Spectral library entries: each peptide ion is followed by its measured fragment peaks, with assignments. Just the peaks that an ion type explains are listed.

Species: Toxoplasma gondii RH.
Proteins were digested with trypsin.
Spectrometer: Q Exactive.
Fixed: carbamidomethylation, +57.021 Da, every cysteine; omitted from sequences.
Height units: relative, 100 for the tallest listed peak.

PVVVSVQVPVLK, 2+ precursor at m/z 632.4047
```
101.071 = 1 Imm-Q
129.102 = 4 y1-H2O
130.086 = 2 y1-NH3
147.112 = 5 y1
159.112 = 1 internal VS-CO
169.133 = 82 a2
171.149 = 8 internal VV-CO
187.108 = 2 internal VS
197.128 = 100 b2
199.144 = 6 internal VV
200.138 = 1 internal VQ-CO
228.134 = 4 internal VQ
242.186 = 2 y2-H2O
260.196 = 9 y2
268.164 = 2 internal VVS-H2O
268.201 = 1 a3
286.176 = 2 internal VVS
296.196 = 54 b3
310.212 = 5 internal PVL
315.165 = 7 internal SVQ
327.202 = 1 internal VQV
359.265 = 1 y3
367.270 = 7 a4
395.265 = 11 b4
409.283 = 1 internal VPVL
414.234 = 8 internal VSVQ
438.310 = 2 y4-H2O
456.317 = 61 y4
464.286 = 5 b5-H2O
482.296 = 4 b5
555.385 = 9 y5
563.354 = 3 b6-H2O
581.366 = 1 b6
666.417 = 4 y6-NH3
683.443 = 9 y6
709.423 = 4 b7
782.510 = 10 y7
790.476 = 1 b8-H2O
808.488 = 3 b8
869.542 = 38 y8
968.611 = 33 y9
1067.679 = 34 y10
1166.747 = 5 y11
```
Estimated confidence: very high